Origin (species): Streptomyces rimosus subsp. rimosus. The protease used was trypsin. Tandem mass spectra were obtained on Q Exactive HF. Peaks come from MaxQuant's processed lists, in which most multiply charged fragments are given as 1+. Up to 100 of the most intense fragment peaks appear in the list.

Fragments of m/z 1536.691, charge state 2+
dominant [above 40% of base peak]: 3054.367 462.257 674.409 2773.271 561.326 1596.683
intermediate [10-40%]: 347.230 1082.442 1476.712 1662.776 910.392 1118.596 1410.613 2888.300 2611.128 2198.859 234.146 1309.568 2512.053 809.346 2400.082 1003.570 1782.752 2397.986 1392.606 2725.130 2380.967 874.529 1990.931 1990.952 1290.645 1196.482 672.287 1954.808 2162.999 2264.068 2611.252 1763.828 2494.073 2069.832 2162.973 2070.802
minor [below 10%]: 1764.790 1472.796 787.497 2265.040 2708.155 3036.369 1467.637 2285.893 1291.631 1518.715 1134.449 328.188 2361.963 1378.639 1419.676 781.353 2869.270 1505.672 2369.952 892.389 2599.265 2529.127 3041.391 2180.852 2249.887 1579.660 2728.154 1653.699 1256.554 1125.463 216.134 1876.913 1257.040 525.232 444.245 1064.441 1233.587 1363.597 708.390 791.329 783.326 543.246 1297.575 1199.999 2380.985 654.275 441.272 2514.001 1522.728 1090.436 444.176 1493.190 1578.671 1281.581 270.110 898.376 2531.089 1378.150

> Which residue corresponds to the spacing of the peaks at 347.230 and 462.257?
The peaks are 115.027 apart, matching aspartate (D) with residue mass 115.027.

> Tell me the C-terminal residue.
K (lysine).

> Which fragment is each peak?
m/z 234.146: y2 +SK
m/z 347.230: y3 +L
m/z 462.257: y4 +D
m/z 561.326: y5 +V
m/z 674.409: y6 +L
m/z 787.497: y7 +I
m/z 874.529: y8 +S
m/z 1003.570: y9 +E
m/z 1118.596: y10 +D
m/z 1290.645: y12 +GD
m/z 1419.676: y13 +E
m/z 1476.712: y14 +G
m/z 1662.776: y16 +GE
m/z 1763.828: y17 +T
m/z 1876.913: y18 +L
m/z 1990.952: y19 +N
m/z 2162.999: y21 +GD
m/z 2264.068: y22 +T
m/z 2773.271: y27
m/z 2888.300: y28 +D
m/z 1493.190: y29²⁺ +P
m/z 444.176: b5
m/z 543.246: b6 +V
m/z 672.287: b7 +E
m/z 809.346: b8 +H
m/z 910.392: b9 +T
m/z 1082.442: b11 +GD
m/z 1196.482: b12 +N
m/z 1309.568: b13 +L
m/z 1410.613: b14 +T
m/z 1467.637: b15 +G
m/z 1596.683: b16 +E
m/z 1653.699: b17 +G
m/z 1782.752: b18 +E
m/z 1954.808: b20 +GD
m/z 2069.832: b21 +D
m/z 2198.859: b22 +E
m/z 2285.893: b23 +S
m/z 1199.999: b24²⁺ +I
m/z 2512.053: b25 +L
m/z 1256.554: b25²⁺
m/z 2611.128: b26 +V
m/z 1363.597: b27²⁺ +D
m/z 216.134: y2-H2O
m/z 444.245: y4-H2O
m/z 1378.150: y27-H2O²⁺
m/z 1378.639: y27-NH3²⁺
m/z 525.232: b6-H2O
m/z 654.275: b7-H2O
m/z 791.329: b8-H2O
m/z 892.389: b9-H2O
m/z 1064.441: b11-H2O
m/z 1392.606: b14-H2O
m/z 1578.671: b16-H2O
m/z 1579.660: b16-NH3
m/z 2180.852: b22-H2O
m/z 1134.449: b23-H2O²⁺
m/z 2380.967: b24-H2O
m/z 2494.073: b25-H2O
m/z 1297.575: b26-NH3²⁺
m/z 2708.155: b27-H2O
m/z 781.353: a8
m/z 1281.581: a13
m/z 270.110: PDG internal
m/z 328.188: LVD internal
m/z 441.272: ILVD internal

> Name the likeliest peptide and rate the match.
SPDGSVEHTGDNLTGEGEGDDESILVDLSK (prob. 99%)